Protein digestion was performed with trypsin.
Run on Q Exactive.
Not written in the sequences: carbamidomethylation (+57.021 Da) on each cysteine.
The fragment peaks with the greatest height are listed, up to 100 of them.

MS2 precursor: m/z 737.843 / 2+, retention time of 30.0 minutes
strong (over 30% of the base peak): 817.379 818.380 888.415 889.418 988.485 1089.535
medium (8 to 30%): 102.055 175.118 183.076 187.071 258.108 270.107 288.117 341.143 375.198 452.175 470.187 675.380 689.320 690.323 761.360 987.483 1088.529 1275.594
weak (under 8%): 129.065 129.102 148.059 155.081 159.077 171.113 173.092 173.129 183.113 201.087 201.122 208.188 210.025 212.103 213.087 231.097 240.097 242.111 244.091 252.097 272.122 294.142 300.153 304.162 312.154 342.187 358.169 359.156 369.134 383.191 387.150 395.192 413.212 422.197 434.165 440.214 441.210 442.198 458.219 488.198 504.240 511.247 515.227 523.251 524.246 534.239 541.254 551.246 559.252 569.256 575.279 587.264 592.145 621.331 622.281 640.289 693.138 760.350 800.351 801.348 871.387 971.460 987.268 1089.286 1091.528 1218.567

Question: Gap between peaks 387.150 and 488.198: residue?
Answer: Observed difference: 101.048. Matching residue: threonine (T). Residue mass: 101.048.

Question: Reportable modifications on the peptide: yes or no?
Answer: Negative.

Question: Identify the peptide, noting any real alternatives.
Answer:
#1 EAGETVAGANAEAER (0.99)

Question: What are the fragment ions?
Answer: 175.12 y1; 304.16 y2; 375.20 y3; 504.24 y4; 575.28 y5; 689.32 y6; 760.35 y7; 817.38 y8; 888.42 y9; 987.48 y10; 1088.53 y11; 201.09 b2; 258.11 b3; 387.15 b4; 488.20 b5; 587.26 b6; 358.17 y3-NH3; 800.35 y8-NH3; 871.39 y9-NH3; 183.08 b2-H2O; 240.10 b3-H2O; 470.19 b5-H2O; 569.26 b6-H2O; 640.29 b7-H2O; 102.06 a1; 173.09 a2; 359.16 a4; 270.11 internal GET-H2O; 272.12 internal AEA; 288.12 internal GET

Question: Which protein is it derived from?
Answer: Cell division initiation protein (RAM_09100, A0A9R0NTF3), residues 69 to 83.

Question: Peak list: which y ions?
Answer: y1, y2, y3, y4, y5, y6, y7, y8, y9, y10 and y11.

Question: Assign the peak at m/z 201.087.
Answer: The ion at m/z 201.087 is b2, corresponding to the first 2 residues (EA), charge 1+.